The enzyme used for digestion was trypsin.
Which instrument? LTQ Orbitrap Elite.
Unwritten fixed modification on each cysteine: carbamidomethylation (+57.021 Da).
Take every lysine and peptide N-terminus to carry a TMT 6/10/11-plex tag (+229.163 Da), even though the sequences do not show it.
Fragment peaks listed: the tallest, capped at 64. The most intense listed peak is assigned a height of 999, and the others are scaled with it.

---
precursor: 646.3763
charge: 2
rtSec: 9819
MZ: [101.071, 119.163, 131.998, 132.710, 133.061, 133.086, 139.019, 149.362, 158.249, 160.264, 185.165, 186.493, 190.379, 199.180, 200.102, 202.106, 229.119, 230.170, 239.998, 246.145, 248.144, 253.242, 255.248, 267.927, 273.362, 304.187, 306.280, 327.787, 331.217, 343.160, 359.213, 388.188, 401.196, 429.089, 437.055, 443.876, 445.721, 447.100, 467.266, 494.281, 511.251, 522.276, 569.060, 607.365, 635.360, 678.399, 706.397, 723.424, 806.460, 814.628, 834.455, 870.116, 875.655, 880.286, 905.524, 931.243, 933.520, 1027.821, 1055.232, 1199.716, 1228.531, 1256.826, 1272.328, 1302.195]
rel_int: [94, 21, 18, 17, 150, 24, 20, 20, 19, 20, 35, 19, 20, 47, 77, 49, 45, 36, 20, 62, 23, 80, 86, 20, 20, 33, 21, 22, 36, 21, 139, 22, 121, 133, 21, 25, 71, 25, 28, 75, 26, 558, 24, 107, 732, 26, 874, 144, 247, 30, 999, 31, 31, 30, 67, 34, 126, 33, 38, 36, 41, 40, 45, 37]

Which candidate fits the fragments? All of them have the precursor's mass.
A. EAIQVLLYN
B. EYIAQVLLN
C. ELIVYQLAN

B, i.e. EYIAQVLLN.

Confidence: 0.99
Annotated peaks: 101.071 = imm. Q | 133.061 = y1 | 200.102 = int. AQ | 229.119 = y2-NH3 | 230.170 = cleaved tag | 246.145 = y2 | 331.217 = a1 | 359.213 = b1 | 494.281 = a2 | 522.276 = b2 | 607.365 = a3 | 635.360 = b3 | 678.399 = a4 | 706.397 = b4 | 806.460 = a5 | 834.455 = b5 | 905.524 = a6 | 933.520 = b6